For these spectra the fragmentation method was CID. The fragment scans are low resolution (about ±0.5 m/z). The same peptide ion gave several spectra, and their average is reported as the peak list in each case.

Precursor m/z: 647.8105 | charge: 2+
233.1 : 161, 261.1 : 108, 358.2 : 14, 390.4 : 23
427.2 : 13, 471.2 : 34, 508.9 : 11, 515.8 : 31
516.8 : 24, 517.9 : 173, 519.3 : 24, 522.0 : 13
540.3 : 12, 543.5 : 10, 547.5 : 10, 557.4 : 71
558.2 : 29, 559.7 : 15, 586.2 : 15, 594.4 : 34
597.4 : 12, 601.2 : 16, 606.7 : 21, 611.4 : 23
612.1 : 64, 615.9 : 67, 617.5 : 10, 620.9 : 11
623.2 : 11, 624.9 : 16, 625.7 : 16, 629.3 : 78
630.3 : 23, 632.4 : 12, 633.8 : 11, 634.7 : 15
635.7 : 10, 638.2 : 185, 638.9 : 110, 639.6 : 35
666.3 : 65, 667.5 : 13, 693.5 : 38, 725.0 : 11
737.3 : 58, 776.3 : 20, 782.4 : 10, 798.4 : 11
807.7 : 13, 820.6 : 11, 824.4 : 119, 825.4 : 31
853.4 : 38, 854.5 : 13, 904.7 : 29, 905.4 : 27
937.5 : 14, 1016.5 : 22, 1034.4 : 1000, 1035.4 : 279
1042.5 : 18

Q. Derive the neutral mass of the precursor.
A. From (m/z − 1.00728) × 2 we get 1293.606 Da.

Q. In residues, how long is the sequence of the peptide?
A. 11 residues.

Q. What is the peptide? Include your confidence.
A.
#1 M[Oxidation]LPLSAFEHAY | 99%

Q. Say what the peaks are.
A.
233.1: a2
261.1: b2
471.2: b4
517.9: y9^2
519.3: y4
611.4: b6-18
629.3: b6
630.3: b6 iso1
638.9: precursor-18^2
666.3: y5
737.3: y6
776.3: b7
824.4: y7
825.4: y7 iso1
905.4: b8
1016.5: y9-18
1034.4: y9
1035.4: y9 iso1

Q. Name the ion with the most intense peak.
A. The signal at m/z 1034.4 corresponds to y9, namely the last 9 residues (PLSAFEHAY), charge 1+.

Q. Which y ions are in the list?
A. y4, y5, y6, y7 and y9.

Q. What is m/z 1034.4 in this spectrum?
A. Ion y9 is the peak at m/z 1034.4: the last 9 residues (PLSAFEHAY), charge 1+.

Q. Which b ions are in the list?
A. b2, b4, b6, b7 and b8.